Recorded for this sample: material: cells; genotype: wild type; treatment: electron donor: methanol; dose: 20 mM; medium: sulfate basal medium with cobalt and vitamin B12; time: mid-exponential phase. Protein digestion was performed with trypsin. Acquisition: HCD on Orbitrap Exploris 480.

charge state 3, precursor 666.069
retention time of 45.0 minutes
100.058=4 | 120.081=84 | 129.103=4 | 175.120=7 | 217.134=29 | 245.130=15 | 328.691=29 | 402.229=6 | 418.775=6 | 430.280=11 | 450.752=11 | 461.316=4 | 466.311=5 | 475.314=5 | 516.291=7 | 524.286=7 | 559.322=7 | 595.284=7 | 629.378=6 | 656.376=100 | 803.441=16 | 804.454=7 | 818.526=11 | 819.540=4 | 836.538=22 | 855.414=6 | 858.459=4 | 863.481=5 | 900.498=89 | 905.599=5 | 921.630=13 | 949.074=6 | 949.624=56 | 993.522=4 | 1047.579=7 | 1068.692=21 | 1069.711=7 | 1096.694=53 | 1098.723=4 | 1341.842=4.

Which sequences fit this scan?
VGLLRPVTLFPFPEAALR
Confidence: 0.99
Lower-ranked matches: none

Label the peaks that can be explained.
  656.376 y_6
  900.498 y_8
  120.081 imm. F
  949.624 b_9
  1096.694 b_10
  328.691 y_6++
  217.134 internal FP-CO
  836.538 b_8
  1068.692 a_10
  803.441 y_7
  245.130 internal FP
  921.630 a_9
  818.526 b_8-H2O
  430.280 y_4
  450.752 y_8++
  559.322 y_5
  524.286 y_9++
  175.120 y_1
  418.775 b_8++
  402.229 y_7++
  475.314 b_9++
  466.311 b_9-H2O++
  129.103 a_2
Probable second peptide in the scan: THNLEPYFESFINNLR (3+), giving y_4 516.291, b_5 595.284, y_5 629.378, y_7 863.481